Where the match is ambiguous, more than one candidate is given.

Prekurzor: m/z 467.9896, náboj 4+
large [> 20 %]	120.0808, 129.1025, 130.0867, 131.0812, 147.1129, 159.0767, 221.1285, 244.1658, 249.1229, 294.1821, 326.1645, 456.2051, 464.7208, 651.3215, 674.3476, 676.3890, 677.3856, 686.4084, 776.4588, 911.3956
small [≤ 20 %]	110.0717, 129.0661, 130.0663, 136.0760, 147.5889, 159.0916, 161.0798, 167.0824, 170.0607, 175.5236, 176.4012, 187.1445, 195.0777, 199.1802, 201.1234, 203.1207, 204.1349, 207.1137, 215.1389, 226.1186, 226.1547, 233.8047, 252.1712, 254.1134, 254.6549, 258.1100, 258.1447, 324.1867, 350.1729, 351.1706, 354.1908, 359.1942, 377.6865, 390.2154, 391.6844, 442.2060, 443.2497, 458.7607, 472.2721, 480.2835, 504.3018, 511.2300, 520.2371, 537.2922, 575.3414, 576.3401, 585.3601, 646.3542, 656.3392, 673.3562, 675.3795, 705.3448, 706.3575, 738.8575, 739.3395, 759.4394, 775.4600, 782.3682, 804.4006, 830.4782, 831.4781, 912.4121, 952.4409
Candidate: HRLEDMEQALS(-h2o)PSVFK
Est. probability: 75%
Alternative assignments: HRLEDMEQALSPS(-h2o)VFK (10%); something else (15%)
The peaks do not settle the modification site.
Protein: Plasma protease C1 inhibitor (SERPING1, P05155) | Location: 365-380 | Taxon: Homo sapiens
Peaks accounted for under the best match: 110.0717 is imm. H | 120.0808 is imm. F | 129.1025 is y1-H2O | 130.0867 is y1-NH3 | 147.1129 is y1 | 147.5889 is b2++ | 254.1134 is S(-h2o)PS internal | 294.1821 is y2 | 326.1645 is b5++ | 391.6844 is b6++ | 456.2051 is b7++ | 480.2835 is y4 | 511.2300 is b8-H2O++ | 520.2371 is b8++ | 646.3542 is y6 | 651.3215 is b5 | 738.8575 is b13++ | 759.4394 is y7 | 782.3682 is b6 | 830.4782 is y8 | 831.4781 is y8 isotope | 911.3956 is b7

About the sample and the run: Species: Homo sapiens. Recorded for this sample: material: hemodialysis membrane eluate; clinical group: end stage renal disease; treatment: hemodialysis; extract: chaotropic buffer elution; time: day 5; method: Orbitrap Exploris 480 with FAIMS. Digestion: trypsin. MS/MS fragmentation: HCD.